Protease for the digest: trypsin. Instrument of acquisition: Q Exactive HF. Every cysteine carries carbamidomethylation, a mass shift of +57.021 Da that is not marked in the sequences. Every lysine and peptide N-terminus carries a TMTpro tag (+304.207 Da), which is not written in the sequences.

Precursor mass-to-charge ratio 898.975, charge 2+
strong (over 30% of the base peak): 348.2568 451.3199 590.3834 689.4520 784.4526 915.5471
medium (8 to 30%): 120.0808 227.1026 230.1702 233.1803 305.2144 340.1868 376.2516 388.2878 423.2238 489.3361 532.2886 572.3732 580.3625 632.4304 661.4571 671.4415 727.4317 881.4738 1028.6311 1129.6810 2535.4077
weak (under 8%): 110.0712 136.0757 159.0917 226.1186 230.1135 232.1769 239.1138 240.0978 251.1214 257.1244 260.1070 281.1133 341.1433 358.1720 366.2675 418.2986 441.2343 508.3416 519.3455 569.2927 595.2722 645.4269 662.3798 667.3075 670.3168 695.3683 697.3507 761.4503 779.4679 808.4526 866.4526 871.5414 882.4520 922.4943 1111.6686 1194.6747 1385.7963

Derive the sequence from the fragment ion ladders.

With a charge of 2+, the precursor at m/z 898.975 amounts to 1795.935 Da as a neutral molecule.

b series, read from the N-terminus, beginning at a proton (1.007):
b1 376.2516: +375.2443 = A with the terminal +304.21
b2 489.3361: +113.0845 = L/I
b3 590.3834: +101.0473 = T
b4 689.4520: +99.0686 = V
b6 915.5471: +226.0951 = possibly E + P (order not shown)
b7 1028.6311: +113.0840 = L/I
b8 1129.6810: +101.0499 = T
b10 1385.7963: +256.1153 = possibly Q + Q
Beyond the last b ion, up to the whole peptide (MH+, less water): 393.14 = a stretch that the mass alone does not identify

So far the sequence reads ALTV[gap 226.0951]LT[gap 256.1153][gap 393.14], with masses in place of the unread parts. Leu and Ile weigh the same, so both are written L.

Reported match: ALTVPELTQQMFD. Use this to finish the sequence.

226.0951 Da is PE, whose residues add up to 226.095.
256.1153 Da is QQ, whose residues add up to 256.117.
393.14 Da is MFD, whose residues add up to 393.136.
Whole peptide: calculated 1795.935 Da, measured 1795.935.

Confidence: 99%
Matched peaks: 120.0808 imm. F; 227.1026 int(PE); 230.1135 int(TQ); 257.1244 int(QQ); 260.1070 int(QM); 281.1133 y2; 305.2144 cleaved tag; 340.1868 int(PEL); 348.2568 a1; 358.1720 int(TQQ); 376.2516 b1; 441.2343 int(PELT); 489.3361 b2; 569.2927 int(PELTQ); 572.3732 b3-H2O; 590.3834 b3; 661.4571 a4; 671.4415 b4-H2O; 689.4520 b4; 697.3507 int(PELTQQ); 915.5471 b6; 1028.6311 b7; 1111.6686 b8-H2O; 1129.6810 b8; 1385.7963 b10